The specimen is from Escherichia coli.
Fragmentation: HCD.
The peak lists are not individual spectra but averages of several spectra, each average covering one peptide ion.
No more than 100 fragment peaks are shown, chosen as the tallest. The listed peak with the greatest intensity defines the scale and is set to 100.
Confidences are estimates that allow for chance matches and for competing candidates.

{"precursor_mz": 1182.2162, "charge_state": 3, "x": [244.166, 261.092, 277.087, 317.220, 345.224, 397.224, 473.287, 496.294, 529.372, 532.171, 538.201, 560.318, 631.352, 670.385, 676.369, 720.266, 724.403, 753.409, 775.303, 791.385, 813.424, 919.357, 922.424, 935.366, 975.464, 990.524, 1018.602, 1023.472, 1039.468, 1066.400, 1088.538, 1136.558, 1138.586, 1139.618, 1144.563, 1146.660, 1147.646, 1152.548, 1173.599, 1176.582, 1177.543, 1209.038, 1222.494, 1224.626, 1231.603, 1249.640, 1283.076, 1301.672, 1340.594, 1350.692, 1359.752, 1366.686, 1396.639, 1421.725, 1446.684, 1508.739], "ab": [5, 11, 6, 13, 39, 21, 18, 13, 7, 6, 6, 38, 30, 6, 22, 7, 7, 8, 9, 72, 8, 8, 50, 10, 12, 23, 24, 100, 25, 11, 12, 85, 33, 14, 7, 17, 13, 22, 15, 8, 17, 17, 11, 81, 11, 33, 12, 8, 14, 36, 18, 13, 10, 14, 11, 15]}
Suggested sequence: WAPLWVIDFPM[Oxidation]FEDDGEGGLTAMHHPFTSPK
Probability: 55%
Alternative assignments: none
Peaks accounted for: {"244.166": "y2", "676.369": "y6", "753.409": "b6", "813.424": "y7", "1152.548": "y10", "1209.038": "y22 2+", "1366.686": "y12", "1396.639": "y25 2+"}